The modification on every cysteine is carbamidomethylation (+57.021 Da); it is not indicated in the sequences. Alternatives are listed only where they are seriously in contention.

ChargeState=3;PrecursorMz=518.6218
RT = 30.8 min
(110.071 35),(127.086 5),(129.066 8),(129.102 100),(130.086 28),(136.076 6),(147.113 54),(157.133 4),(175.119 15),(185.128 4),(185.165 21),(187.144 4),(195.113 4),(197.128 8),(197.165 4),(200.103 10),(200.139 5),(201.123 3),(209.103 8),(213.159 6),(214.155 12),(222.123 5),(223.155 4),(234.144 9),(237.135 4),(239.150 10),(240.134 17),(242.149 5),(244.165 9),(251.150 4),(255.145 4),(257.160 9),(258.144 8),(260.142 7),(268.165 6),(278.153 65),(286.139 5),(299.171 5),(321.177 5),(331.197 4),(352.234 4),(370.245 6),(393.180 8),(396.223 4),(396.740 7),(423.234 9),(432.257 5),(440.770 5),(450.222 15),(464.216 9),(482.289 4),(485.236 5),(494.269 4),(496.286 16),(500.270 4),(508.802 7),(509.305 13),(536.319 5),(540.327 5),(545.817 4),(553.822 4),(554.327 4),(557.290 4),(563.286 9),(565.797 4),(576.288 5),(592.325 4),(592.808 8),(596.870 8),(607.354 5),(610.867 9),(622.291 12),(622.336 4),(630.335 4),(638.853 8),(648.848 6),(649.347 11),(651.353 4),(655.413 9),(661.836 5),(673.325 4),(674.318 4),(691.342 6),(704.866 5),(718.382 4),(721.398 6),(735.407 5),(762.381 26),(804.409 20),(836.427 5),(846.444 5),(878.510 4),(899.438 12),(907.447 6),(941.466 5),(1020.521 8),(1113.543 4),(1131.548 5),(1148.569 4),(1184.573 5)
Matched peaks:
147.113,y1
278.153,y2
393.180,y3
464.216,y4
563.286,y5
691.342,y6
762.381,y7
899.438,y8
450.222,y8++
557.290,y10++
592.808,y11++
649.347,y12++
257.160,b2
370.245,b3
655.413,b6
396.740,b7++
432.257,b8++
496.286,b9++
545.817,b10++
638.853,b12++
129.102,y1-H2O
130.086,y1-NH3
260.142,y2-H2O
674.318,y6-NH3
704.866,y13-NH3++
239.150,b2-H2O
240.134,b2-NH3
352.234,b3-H2O
630.335,b12-NH3++
157.133,int IA-CO
185.128,int IA
200.103,int AQ
209.103,int HA
214.155,int QI-CO
223.155,int LH-CO
242.149,int QI
251.150,int LH
286.139,int VAD
299.171,int AQV
423.234,int ATLH
110.071,immonium H
Leading candidate: KQIATLHAQVADMK - 99%
Calculated mass: 1552.8395 Da | Mass error: +2.6 ppm | Intensity explained: 61% | Protein match: Myosin-9 (MYH9, P35579) | Species: Homo sapiens | Order not fixed by the main ion series: K1-Q2, T5-L6

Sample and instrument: This one is from Homo sapiens. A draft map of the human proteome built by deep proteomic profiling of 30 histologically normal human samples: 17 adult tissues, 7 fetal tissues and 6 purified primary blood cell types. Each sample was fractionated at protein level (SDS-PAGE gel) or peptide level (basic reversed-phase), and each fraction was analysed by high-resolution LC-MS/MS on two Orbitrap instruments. The sample: clinical group: histologically normal; time: adult; material: CD8+ T cells; extract: basic reversed-phase peptide fractionation; method: basic reversed-phase fractionation, LTQ Orbitrap Elite; fraction: 10. Fragmentation used: HCD.